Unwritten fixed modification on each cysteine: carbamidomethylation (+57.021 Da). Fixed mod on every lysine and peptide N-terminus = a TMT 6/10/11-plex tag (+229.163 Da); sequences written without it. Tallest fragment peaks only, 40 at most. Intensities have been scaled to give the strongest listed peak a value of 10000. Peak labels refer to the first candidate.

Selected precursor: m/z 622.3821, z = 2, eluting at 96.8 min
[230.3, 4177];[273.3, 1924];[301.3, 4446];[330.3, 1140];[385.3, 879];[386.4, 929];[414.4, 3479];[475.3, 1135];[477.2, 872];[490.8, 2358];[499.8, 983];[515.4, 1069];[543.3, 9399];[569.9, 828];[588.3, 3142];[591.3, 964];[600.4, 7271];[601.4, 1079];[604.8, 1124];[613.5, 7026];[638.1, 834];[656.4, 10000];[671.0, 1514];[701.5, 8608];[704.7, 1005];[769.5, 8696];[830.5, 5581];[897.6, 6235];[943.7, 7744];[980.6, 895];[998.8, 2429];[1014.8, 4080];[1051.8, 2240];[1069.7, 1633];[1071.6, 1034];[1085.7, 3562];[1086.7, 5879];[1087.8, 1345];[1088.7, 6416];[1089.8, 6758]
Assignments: a1 (273.3), b1 (301.3), y3-NH3 (330.3), a2 (386.4), b2 (414.4), y4 (475.3), a3 (515.4), b3 (543.3), y5 (588.3), precursor-H2O²⁺ (613.5), b4 (656.4), y6 (701.5), b5 (769.5), y7 (830.5), b6 (897.6), y8 (943.7), b7-H2O (980.6), b8-H2O (1051.8), b8 (1069.7)
Top hit: ALEILQTAR [confident]
Calculated monoisotopic mass: 1242.7499 Da; Precursor mass error: -0.2 ppm; Matched intensity: 61%; Backbone bonds with an ion: 7 of 8; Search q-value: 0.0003; Organism: Paratrimastix pyriformis; Precursor neutral mass: 1242.750 Da; Stretches of unproven order: T7-A8

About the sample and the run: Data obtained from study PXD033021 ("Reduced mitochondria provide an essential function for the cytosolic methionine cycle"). Sampled organism(s): Paratrimastix pyriformis. Digestion was done with trypsin. Which instrument and fragmentation? Orbitrap Fusion and CID. Fragment masses are of low resolution, good to about 0.5 m/z.